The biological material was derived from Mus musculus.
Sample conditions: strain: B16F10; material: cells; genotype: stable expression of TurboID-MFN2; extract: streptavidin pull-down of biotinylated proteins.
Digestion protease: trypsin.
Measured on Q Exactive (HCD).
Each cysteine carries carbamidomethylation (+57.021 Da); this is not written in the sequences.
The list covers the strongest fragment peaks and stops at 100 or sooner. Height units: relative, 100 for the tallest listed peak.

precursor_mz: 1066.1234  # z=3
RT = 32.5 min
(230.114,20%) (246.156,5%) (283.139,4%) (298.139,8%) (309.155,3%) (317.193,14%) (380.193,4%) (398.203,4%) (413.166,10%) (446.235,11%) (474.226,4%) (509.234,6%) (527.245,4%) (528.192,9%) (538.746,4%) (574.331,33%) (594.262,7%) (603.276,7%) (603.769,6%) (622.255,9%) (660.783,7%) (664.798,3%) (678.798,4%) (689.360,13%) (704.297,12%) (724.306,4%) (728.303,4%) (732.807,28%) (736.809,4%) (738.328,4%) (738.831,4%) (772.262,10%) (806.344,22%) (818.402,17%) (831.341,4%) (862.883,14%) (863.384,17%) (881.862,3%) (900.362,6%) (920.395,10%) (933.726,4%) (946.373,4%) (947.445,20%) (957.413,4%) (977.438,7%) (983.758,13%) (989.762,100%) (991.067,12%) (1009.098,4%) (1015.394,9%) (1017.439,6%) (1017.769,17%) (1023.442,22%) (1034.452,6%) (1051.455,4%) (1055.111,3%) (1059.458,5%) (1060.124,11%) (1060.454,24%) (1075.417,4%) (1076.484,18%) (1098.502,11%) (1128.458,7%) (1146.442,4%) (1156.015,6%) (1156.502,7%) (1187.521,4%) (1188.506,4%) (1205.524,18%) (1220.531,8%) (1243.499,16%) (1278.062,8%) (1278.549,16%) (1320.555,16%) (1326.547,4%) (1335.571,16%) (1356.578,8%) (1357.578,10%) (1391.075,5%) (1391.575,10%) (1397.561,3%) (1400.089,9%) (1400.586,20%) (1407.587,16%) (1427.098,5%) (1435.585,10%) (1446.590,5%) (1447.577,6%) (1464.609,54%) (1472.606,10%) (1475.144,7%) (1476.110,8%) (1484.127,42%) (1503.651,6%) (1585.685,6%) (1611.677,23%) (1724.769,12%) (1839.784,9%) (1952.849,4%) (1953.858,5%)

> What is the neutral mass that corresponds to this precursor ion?
3195.348 Da, where the mass equals 3 times (m/z − 1.00728).

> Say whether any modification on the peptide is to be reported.
No, nothing to report.

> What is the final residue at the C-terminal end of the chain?
Arginine, i.e. R.

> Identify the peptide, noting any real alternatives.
{"GATPAEDDEDKDIDLFGSDEEEEDKEAAR": 0.99}

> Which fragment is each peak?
[(230.114, "b3"), (246.156, "y2"), (298.139, "PAE internal"), (309.155, "b4-H2O"), (317.193, "y3"), (380.193, "b5-H2O"), (398.203, "b5"), (413.166, "PAED internal"), (446.235, "y4"), (474.226, "y8^2"), (509.234, "b6-H2O"), (527.245, "b6"), (528.192, "PAEDD internal"), (538.746, "y9^2"), (574.331, "y5"), (594.262, "y10-H2O^2"), (660.783, "y11^2"), (689.360, "y6"), (704.297, "y12^2"), (732.807, "y13^2"), (736.809, "b14^2"), (806.344, "y14^2"), (818.402, "y7"), (862.883, "y15^2"), (863.384, "y15^2+i"), (920.395, "y16^2"), (947.445, "y8"), (1023.442, "y27^3"), (1034.452, "y18^2"), (1059.458, "y9-NH3"), (1060.124, "precursor-H2O^3"), (1060.454, "precursor-NH3^3"), (1076.484, "y9"), (1098.502, "y19^2"), (1156.015, "y20^2"), (1187.521, "y10-H2O"), (1188.506, "y10-NH3"), (1205.524, "y10"), (1220.531, "y21^2"), (1278.062, "y22^2"), (1320.555, "y11"), (1326.547, "y23-H2O^2"), (1335.571, "y23^2"), (1357.578, "b13"), (1391.075, "y24-H2O^2"), (1391.575, "y24-NH3^2"), (1400.089, "y24^2"), (1400.586, "y24^2+i"), (1407.587, "y12"), (1427.098, "y25-NH3^2"), (1435.585, "y25^2"), (1446.590, "y13-H2O"), (1447.577, "y13-NH3"), (1464.609, "y13"), (1472.606, "b14"), (1476.110, "b27^2"), (1484.127, "y26^2"), (1585.685, "b15"), (1611.677, "y14"), (1724.769, "y15"), (1839.784, "y16")]